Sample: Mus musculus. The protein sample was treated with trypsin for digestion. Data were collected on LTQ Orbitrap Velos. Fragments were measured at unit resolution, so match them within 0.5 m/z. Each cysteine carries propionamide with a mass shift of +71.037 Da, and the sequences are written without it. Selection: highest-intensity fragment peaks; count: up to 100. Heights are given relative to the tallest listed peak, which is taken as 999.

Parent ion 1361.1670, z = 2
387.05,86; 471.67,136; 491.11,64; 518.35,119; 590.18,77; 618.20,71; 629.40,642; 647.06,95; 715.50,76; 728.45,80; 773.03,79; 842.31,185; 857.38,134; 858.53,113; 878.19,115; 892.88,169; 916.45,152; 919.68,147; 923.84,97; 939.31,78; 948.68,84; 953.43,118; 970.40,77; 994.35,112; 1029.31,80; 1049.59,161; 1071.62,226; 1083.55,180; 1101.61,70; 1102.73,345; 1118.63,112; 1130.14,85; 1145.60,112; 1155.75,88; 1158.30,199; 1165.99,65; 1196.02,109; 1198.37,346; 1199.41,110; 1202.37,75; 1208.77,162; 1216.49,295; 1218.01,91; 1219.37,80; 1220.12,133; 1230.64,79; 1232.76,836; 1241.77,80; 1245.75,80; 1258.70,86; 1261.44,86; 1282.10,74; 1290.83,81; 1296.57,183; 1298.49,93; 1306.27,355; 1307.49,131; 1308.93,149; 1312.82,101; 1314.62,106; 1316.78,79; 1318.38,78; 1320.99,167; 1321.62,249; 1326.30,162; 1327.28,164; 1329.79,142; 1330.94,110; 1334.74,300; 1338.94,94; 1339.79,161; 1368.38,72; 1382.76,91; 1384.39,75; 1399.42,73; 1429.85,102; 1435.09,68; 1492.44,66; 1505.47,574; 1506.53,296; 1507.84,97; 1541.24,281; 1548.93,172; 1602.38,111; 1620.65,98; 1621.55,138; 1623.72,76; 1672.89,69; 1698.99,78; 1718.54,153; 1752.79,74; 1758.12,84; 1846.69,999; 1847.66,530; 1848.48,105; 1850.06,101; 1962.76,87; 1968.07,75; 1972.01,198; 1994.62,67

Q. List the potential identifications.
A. EKPYFPIPEDCTFIQNVPLEDR (prob. 99%)

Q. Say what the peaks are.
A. b4+ at 518.35 | y5+ at 629.40 | y6+ at 728.45 | y7+ at 842.31 | b7-H2O+ at 857.38 | y15++ at 923.84 | y8-NH3+ at 953.43 | y8+ at 970.40 | y9+ or b9-H2O+ at 1083.55 | b9+ at 1101.61 | y18++ at 1102.73 | b10-H2O+ at 1198.37 | b10+ at 1216.49 | y10+ at 1230.64 | y20++ at 1232.76 | y21++ at 1296.57 | y11-NH3+ at 1314.62 | y12+ at 1505.47 | y12+ isotope at 1506.53 | y13+ or b13-H2O+ at 1620.65 | b13-NH3+ at 1621.55 | y15+ at 1846.69 | y15+ isotope at 1847.66